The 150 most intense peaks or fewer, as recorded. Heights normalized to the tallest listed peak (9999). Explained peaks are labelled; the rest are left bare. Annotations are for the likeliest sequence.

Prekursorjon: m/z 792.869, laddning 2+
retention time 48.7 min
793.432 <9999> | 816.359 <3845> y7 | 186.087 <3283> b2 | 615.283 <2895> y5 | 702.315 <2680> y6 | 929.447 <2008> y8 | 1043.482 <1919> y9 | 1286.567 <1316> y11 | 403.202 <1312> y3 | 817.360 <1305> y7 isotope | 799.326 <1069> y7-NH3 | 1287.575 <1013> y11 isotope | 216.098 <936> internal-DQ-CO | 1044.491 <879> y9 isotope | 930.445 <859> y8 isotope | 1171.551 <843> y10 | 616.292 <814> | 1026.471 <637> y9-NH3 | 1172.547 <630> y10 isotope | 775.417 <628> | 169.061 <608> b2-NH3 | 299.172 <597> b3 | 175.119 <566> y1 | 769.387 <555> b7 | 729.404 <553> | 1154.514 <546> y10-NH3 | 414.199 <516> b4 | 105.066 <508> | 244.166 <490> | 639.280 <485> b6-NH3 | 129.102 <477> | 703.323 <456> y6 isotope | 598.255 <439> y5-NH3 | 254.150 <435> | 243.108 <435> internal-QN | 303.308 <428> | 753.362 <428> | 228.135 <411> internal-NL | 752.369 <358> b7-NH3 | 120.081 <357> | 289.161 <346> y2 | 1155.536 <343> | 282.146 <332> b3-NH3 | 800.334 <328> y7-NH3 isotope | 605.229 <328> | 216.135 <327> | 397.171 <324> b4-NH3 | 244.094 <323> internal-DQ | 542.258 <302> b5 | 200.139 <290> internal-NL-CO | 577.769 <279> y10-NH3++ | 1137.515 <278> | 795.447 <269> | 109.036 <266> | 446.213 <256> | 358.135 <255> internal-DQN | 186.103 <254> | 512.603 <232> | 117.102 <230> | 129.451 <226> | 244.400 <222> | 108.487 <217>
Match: ANLDQNLNSPDNNR, probability 99%
Mods: none
Molecular formula: C62H101N23O26
Neutral mass: 1583.723 Da

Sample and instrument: The digest was prepared with trypsin. Frag. method: HCD.